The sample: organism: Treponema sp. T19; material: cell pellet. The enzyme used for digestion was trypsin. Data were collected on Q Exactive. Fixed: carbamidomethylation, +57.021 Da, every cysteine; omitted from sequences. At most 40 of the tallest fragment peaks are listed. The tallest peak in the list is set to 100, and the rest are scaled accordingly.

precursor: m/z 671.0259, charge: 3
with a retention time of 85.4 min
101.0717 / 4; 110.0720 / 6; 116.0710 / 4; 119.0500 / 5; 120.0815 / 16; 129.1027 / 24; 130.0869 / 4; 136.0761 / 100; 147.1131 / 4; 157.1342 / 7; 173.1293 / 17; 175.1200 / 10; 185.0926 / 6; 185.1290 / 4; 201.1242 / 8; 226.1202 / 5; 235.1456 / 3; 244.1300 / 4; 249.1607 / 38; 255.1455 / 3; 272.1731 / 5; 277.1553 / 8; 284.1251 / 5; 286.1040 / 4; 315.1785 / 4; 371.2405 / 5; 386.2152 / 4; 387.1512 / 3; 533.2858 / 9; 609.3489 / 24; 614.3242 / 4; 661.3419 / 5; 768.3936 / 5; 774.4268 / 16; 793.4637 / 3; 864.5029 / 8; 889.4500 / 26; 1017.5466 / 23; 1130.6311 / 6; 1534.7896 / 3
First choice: YLTVSDTTLKDLQFNPR (very strong)
Modifications: none
Error: +6.8 ppm
Intensity explained: 69%
Cleavages seen: 11 of 16
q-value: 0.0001
From protein: Chaperone protein HtpG (htpG, A0AA87NRT2)
Observed mass: 2010.056 Da
Order not shown by the fragments: Y1-L2, T3-V4, S5-T8
Marked peaks:
101.0717 immonium Q
120.0815 immonium F
136.0761 immonium Y
173.1293 int(TV-CO)
175.1200 y1
201.1242 int(TV)
244.1300 int(KD)
249.1607 a2
255.1455 y2-NH3
272.1731 y2
277.1553 b2
386.2152 y3
533.2858 y4
661.3419 y5
774.4268 y6
889.4500 y7
1017.5466 y8
1130.6311 y9
1534.7896 y13